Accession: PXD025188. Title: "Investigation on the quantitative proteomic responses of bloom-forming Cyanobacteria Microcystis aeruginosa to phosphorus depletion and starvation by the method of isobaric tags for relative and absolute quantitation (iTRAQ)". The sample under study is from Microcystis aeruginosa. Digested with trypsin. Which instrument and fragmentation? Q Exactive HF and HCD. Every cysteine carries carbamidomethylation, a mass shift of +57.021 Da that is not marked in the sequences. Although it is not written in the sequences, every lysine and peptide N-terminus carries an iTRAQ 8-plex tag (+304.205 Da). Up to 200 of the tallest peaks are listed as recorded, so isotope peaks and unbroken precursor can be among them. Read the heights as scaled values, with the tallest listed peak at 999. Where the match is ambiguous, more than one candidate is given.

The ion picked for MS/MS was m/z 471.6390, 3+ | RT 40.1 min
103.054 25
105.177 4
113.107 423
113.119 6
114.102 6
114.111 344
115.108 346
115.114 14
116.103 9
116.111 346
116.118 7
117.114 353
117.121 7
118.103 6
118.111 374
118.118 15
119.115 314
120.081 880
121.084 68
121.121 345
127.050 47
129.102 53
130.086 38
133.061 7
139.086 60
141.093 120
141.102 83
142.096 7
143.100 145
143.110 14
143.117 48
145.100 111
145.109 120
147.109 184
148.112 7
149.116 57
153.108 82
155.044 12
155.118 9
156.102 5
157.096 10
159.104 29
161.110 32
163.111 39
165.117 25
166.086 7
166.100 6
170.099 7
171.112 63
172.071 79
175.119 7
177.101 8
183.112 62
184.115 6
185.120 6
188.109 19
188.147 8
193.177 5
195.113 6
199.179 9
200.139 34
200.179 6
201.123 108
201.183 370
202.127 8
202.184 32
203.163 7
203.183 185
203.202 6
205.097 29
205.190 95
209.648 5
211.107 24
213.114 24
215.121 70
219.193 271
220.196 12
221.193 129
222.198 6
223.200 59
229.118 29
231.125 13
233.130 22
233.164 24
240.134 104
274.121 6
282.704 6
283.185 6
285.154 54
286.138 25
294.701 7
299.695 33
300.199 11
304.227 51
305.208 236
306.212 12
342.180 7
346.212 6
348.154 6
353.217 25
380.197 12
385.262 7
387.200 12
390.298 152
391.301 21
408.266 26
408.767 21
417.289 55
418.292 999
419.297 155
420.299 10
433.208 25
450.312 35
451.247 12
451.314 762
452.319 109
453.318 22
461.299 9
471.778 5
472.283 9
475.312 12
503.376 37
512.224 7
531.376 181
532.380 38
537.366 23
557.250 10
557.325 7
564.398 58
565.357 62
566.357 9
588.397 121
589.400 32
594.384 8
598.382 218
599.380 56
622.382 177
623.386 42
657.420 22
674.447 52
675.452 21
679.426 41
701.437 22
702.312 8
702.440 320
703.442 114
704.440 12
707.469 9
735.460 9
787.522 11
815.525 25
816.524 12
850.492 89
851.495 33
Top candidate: LIGNLFK (very strong, 98%)
PTMs: only the fixed ones; Elemental formula: C53[13C]14H113N15[15N]2O15; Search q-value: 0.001; Precursor neutral mass: 1411.895 Da
Annotated peaks: tag reporter 113.107; tag reporter 113.119; tag reporter 114.102; tag reporter 114.111; tag reporter 115.108; tag reporter 115.114; tag reporter 116.103; tag reporter 116.111; tag reporter 116.118; tag reporter 117.114; tag reporter 117.121; tag reporter 118.103; tag reporter 118.111; tag reporter 118.118; tag reporter 119.115; tag reporter 121.121; internal IGN 285.154; y2++ 299.695; y2++ isotope 300.199; cleaved tag 305.208; cleaved tag isotope 306.212; a1 390.298; a1 isotope 391.301; b1 418.292; b1 isotope 419.297; b1 2nd isotope 420.299; y1 451.314; y1 isotope 452.319; y1 2nd isotope 453.318; b2 531.376; b2 isotope 532.380; b3 588.397; b3 isotope 589.400; y2 598.382; y2 isotope 599.380; a4 674.447; a4 isotope 675.452; b4 702.440; b4 isotope 703.442; b4 2nd isotope 704.440; b5 815.525; b5 isotope 816.524